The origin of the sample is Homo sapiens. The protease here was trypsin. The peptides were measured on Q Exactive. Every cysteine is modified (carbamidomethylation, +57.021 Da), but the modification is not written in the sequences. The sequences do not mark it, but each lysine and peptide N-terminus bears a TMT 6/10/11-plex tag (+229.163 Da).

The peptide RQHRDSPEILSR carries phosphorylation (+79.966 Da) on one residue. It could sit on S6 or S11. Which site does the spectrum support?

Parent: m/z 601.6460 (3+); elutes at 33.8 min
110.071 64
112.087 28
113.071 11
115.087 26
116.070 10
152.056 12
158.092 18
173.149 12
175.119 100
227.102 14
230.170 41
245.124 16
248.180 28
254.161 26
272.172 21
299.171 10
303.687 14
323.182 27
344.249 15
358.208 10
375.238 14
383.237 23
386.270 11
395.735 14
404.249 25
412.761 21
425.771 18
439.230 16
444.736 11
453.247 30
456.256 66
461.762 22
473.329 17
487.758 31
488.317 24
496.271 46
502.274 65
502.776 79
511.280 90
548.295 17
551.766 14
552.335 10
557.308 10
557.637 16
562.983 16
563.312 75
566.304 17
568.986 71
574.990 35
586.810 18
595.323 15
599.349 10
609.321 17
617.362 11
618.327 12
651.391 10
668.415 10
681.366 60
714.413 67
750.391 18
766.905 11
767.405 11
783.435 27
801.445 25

Compatible with y3+ at 375.238, y4+ at 488.317 and y6+ at 714.413: S6. Not compatible: S11. The modification is assigned to S6: RQHRDS[Phospho]PEILSR.

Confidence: very high
Peak assignments:
ion	m/z
imm(H)	110.071
imm(R-NH3)	112.087
y1-NH3+	158.092
y1+	175.119
intact tag	230.170
y2-NH3+	245.124
y3-NH3+	358.208
y3+	375.238
b1+	386.270
b4-NH3++	395.735
b4++	404.249
b5-NH3++	453.247
b5++	461.762
y4+	488.317
b6-H3PO4++	496.271
prec-H3PO4+++	568.986
y5-H2O+	599.349
b8-H3PO4++	609.321
y5+	617.362
b3+	651.391
y6+	714.413
y7-H3PO4+	783.435